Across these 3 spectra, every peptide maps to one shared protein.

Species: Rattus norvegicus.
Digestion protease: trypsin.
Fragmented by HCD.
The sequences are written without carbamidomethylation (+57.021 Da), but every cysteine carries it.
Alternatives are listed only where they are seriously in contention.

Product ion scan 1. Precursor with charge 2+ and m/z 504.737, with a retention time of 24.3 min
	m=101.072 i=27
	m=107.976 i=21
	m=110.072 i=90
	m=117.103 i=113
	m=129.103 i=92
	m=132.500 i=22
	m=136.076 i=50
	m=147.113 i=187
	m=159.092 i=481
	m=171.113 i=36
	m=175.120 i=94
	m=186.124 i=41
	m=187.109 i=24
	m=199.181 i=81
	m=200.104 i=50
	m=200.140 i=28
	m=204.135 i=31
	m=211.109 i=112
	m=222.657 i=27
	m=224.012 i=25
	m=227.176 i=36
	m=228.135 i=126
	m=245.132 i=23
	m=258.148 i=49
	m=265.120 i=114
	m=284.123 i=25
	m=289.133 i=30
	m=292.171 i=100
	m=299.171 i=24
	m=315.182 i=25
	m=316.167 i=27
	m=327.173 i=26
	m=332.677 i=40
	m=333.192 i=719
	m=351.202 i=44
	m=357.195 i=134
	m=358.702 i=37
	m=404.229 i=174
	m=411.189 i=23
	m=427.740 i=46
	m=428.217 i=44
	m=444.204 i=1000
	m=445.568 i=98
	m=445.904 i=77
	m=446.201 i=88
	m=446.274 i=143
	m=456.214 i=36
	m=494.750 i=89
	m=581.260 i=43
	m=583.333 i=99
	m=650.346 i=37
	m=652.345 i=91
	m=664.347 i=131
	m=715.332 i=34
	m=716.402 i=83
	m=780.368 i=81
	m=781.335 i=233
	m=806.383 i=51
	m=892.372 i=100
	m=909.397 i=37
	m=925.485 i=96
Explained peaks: 101.07 is Q immonium, 129.10 is y1-H2O, 147.11 is y1, 186.12 is y2-H2O, 187.11 is y2-NH3, 200.14 is a2, 204.14 is y2, 211.11 is b2-NH3, 228.14 is b2, 299.17 is b3, 333.19 is y3-H2O, 351.20 is y3, 411.19 is b4-NH3, 428.22 is b4, 446.20 is y8-H2O(2+), 581.26 is y5, 781.34 is y7, 892.37 is y8-NH3, 909.40 is y8
Peptide: VQAEN[+0.9840]DFGK
Confidence: good, 95%
Alternatives: none in contention

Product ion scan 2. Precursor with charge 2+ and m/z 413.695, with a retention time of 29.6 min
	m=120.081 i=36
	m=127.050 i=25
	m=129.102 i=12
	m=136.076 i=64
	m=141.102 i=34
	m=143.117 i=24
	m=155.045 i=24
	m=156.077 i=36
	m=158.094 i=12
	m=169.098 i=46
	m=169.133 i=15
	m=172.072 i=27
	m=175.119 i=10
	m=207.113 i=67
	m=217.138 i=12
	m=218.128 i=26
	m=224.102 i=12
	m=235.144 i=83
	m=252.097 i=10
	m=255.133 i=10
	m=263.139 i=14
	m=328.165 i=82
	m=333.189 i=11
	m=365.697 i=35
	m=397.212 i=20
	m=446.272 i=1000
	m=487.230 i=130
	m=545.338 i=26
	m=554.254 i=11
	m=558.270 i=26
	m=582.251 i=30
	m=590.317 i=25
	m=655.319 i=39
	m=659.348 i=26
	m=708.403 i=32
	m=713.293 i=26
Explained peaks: 120.08 is F immonium, 155.05 is b2-NH3, 156.08 is y1, 172.07 is b2, 252.10 is b3-NH3, 328.17 is y6(2+), 487.23 is y4, 558.27 is y5, 655.32 is y6
Peptide: GNPAPSFH
Confidence: firm, 98%
Alternatives: none in contention

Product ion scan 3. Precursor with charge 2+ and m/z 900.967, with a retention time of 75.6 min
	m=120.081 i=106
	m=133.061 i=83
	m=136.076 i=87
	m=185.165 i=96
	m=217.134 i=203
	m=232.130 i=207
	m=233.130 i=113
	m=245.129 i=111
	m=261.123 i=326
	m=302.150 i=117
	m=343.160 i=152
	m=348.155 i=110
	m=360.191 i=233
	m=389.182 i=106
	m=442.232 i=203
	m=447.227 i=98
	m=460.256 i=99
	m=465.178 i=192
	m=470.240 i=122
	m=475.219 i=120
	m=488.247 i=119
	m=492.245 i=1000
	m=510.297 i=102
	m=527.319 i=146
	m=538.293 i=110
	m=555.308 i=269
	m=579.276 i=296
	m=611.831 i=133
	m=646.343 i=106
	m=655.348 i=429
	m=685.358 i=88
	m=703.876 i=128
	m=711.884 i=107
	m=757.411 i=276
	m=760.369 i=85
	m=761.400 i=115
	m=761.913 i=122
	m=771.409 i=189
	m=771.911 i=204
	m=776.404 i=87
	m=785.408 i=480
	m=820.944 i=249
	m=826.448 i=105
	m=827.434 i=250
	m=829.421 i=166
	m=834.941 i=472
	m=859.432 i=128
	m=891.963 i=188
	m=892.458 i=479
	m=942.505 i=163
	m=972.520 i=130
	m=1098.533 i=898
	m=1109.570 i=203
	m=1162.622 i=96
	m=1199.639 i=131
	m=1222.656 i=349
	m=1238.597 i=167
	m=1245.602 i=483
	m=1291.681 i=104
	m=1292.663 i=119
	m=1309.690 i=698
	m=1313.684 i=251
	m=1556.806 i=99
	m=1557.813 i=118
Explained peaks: 120.08 is F immonium, 133.06 is y1, 136.08 is Y immonium, 217.13 is a2, 232.13 is y2, 233.13 is int(PY-CO), 245.13 is b2, 261.12 is int(PY), 302.15 is b3, 348.16 is int(SPY), 360.19 is int(PYV), 389.18 is b4, 447.23 is int(SPYV), 460.26 is a5, 470.24 is b5-H2O, 475.22 is y4-NH3, 488.25 is b5, 492.25 is y4, 579.28 is y5, 611.83 is b12(2+), 646.34 is b13-H2O(2+), 655.35 is b13(2+), 703.88 is b14(2+), 760.37 is b8, 776.40 is b15-H2O(2+), 785.41 is b15(2+), 827.43 is y16(2+), 829.42 is y7, 834.94 is b16(2+), 859.43 is b9, 891.96 is precursor-H2O(2+), 892.46 is precursor-NH3(2+), 942.51 is y8, 972.52 is b10, 1109.57 is b11, 1199.64 is y11, 1222.66 is b12, 1291.68 is b13-H2O, 1292.66 is b13-NH3, 1309.69 is b13, 1313.68 is y12, 1556.81 is y15, 1557.81 is y15 isotope
Peptide: FPGSVNSAVLHLSPYVN
Confidence: firm, 99%
Alternatives: none in contention

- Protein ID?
  Neurofascin (Nfasc, P97685).

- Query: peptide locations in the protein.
  GNPAPSFH (67-74), FPGSVNSAVLHLSPYVN (681-697), VQAENDFGK (801-809).

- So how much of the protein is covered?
  The peptides include 34 of the 1240 residues of the protein (3%).